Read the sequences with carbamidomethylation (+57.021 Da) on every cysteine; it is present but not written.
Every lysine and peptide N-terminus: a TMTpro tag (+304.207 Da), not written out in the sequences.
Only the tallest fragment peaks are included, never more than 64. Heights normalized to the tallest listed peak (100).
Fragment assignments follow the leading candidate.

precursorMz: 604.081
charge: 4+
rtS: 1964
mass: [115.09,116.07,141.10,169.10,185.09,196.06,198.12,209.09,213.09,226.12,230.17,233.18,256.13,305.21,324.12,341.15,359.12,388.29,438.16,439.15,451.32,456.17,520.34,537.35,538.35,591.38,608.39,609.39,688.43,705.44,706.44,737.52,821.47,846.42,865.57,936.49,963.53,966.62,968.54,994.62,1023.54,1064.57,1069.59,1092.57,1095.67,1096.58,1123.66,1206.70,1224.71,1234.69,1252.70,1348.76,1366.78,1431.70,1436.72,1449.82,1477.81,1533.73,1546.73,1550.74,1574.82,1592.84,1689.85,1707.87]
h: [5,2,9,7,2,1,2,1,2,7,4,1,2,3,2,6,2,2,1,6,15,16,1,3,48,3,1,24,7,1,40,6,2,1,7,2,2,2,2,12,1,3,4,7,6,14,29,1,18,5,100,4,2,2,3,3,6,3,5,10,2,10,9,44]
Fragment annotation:
451.32,y1
538.35,y2
609.39,y3
706.44,y4
821.47,y5
936.49,y6
737.52,b1
865.57,b2
994.62,b3
1123.66,b4
1252.70,b5
1477.81,b7
1592.84,b8
1707.87,b9
520.34,y2-H2O
591.38,y3-H2O
688.43,y4-H2O
1234.69,b5-H2O
1574.82,b8-H2O
1689.85,b9-H2O
966.62,a3
1095.67,a4
1224.71,a5
1449.82,a7
141.10,PA-CO internal
169.10,PA internal
185.09,DP-CO internal
198.12,PQ-CO internal
213.09,DP internal
226.12,PQ internal
256.13,PAS internal
341.15,PQD internal
359.12,QDD internal
456.17,PQDD internal
305.21,tag ion
Best hit: KQEEEPQDDPASK (confidence 99%)
PTMs: only the fixed ones; Formula: C85[13C]21H172N20[15N]6O36; Matched intensity: 83%; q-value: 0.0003; Neutral mass: 2412.295 Da; Stretches of unproven order: P6-Q7

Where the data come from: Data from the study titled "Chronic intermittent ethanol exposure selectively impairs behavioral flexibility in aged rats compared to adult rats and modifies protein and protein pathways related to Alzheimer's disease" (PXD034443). Organism: Rattus norvegicus. Conditions of this sample: material: hippocampus; time: young adult (8 weeks old at start); tmt mix: ethanol gavage and water gavage rats; fraction: 18. Protease for the digest: trypsin. The instrument used was Q Exactive HF.